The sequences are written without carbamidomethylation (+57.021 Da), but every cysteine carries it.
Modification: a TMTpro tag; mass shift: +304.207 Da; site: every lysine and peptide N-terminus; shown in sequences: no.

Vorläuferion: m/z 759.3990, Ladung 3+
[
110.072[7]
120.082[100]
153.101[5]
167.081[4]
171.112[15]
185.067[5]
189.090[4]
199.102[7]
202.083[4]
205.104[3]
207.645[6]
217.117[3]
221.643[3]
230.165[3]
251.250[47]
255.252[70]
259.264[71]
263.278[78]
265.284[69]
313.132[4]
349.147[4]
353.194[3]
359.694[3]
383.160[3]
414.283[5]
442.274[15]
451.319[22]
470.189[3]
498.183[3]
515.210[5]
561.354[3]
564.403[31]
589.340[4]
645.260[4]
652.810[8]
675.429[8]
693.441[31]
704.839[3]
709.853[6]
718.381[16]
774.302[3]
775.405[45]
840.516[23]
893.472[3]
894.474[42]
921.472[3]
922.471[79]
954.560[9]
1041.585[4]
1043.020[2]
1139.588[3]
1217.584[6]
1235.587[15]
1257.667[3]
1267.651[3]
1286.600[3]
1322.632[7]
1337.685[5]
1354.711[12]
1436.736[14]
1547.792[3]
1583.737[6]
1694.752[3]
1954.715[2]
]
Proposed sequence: HFEGFPTDSNFELK
Posterior probability: 0.99
Close rivals: -
Mods: only the fixed ones | Calculated mass: 2275.1770 Da | Explained intensity: 54% | Backbone bonds with an ion: 12 of 13 | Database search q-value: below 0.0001 | Precursor neutral mass: 2275.175 Da | Order taken from the database: T7-D8
Identified fragments:
- Imm-F, 120.082
- b5, 922.471
- b4, 775.405
- a5, 894.474
- y2, 564.403
- y3, 693.441
- y4, 840.516
- y1, 451.319
- b3, 718.381
- b1, 442.274
- b8, 1235.587
- y9, 1354.711
- y5, 954.560
- y3-H2O, 675.429
- b9-H2O^2, 652.810
- Imm-H, 110.072
- b9, 1322.632
- b8-H2O, 1217.584
- b11, 1583.737
- int PTDSN, 515.210
- y9-NH3, 1337.685
- a1, 414.283
- int SNF, 349.147
- y6, 1041.585
- b2, 589.340
- int SN, 202.083
- b3^2, 359.694
- b12-H2O, 1694.752
- y8, 1257.667
- a2, 561.354
- y7-NH3, 1139.588
- b1^2, 221.643

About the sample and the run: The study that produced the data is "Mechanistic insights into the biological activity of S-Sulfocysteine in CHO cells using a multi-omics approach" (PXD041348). Organism(s): Cricetulus griseus. Proteolysis: trypsin. MS instrument: timsTOF Pro.